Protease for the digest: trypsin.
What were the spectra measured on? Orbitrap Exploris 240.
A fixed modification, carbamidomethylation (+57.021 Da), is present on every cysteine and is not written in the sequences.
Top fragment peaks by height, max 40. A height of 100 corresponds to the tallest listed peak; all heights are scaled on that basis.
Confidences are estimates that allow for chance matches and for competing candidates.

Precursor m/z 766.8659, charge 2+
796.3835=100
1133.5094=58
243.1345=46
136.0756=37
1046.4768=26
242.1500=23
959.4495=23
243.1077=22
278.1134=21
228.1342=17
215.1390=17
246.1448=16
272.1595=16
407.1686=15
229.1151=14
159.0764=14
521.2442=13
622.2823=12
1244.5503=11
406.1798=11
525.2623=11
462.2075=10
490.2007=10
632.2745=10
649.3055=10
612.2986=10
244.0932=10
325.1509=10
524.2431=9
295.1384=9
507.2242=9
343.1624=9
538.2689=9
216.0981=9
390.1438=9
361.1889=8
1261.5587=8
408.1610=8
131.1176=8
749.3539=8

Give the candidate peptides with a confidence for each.
SALQSSYPSSSGSFK 0.99

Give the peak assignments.
525.2623 -> y(5); 612.2986 -> y(6); 796.3835 -> y(8); 959.4495 -> y(9); 1046.4768 -> y(10); 1133.5094 -> y(11); 1261.5587 -> y(12); 159.0764 -> b(2); 272.1595 -> b(3); 1244.5503 -> y(12)-17; 622.2823 -> y(12)-18^2; 216.0981 -> int QS; 242.1500 -> int LQ; 136.0756 -> immonium Y

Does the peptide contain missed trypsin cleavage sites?
None were missed.

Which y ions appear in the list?
y5, y6, y8, y9, y10, y11 and y12.